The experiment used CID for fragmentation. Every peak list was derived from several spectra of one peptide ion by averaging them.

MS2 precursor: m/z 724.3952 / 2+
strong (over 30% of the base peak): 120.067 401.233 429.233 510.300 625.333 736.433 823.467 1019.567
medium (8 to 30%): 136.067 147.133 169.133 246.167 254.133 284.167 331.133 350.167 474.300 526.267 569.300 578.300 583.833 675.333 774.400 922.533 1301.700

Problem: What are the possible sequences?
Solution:
1) Q[-17.0265]GIFPVSYVEVVK	0.99

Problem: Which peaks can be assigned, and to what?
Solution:
y9+	1019.567
y7+	823.467
y9++	510.300
y6+	736.433
b6+	625.333
y8+	922.533
b12+	1301.700
y10++	583.833
PVS internal	284.167
y4+	474.300
PVSYVE internal	675.333
b5+	526.267

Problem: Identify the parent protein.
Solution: Sorbin and SH3 domain-containing protein 2 (Sorbs2, O35413), residues 1082 to 1094.

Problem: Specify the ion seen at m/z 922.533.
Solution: The peak at m/z 922.533 belongs to y8+, i.e. the last 8 residues (VSYVEVVK), charge 1+.

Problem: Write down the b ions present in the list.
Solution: b5, b6 and b12.